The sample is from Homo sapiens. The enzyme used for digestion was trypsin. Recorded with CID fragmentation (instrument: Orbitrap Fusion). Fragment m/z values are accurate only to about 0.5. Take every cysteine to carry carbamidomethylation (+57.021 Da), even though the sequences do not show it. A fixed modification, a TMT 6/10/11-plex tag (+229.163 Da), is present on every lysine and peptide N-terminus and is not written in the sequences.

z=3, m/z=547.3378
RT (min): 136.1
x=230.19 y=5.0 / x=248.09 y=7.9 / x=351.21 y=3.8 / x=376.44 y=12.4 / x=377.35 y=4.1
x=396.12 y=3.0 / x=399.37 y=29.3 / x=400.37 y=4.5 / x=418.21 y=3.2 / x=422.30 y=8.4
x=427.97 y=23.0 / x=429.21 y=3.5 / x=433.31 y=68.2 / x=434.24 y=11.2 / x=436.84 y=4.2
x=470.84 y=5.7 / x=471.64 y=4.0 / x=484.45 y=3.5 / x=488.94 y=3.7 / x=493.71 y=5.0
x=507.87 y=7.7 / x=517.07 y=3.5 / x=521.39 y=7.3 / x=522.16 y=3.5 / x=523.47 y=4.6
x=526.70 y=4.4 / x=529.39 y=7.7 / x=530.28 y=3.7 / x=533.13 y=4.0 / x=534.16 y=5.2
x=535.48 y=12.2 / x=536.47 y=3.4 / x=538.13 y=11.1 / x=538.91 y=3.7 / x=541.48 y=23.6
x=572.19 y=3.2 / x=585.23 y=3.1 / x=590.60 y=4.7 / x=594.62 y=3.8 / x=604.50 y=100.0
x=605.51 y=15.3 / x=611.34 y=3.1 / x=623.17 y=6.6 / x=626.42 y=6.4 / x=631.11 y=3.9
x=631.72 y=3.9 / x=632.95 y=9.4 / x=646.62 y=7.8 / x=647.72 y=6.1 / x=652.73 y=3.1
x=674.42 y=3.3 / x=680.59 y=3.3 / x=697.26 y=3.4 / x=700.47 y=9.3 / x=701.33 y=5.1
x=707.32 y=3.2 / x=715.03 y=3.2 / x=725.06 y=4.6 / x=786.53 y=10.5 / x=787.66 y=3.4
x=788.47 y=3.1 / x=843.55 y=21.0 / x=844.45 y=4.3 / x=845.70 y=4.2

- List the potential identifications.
  VALLCGPPGLGK (prob. 99%)

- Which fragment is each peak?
  y1 (376.44), y2 (433.31), y5 (700.47), y6^2 (399.37), y7^2 (427.97), y8^2 (507.87), b4 (626.42), b5 (786.53), b6 (843.55), b6^2 (422.30), b10^2 (604.50), b11^2 (632.95), y3-NH3 (529.39), prec-H2O^3 (541.48), y1 13C (377.35), y2 13C (434.24), y3-NH3 13C (530.28), y5 13C (701.33), b5 13C (787.66), b6 13C (844.45)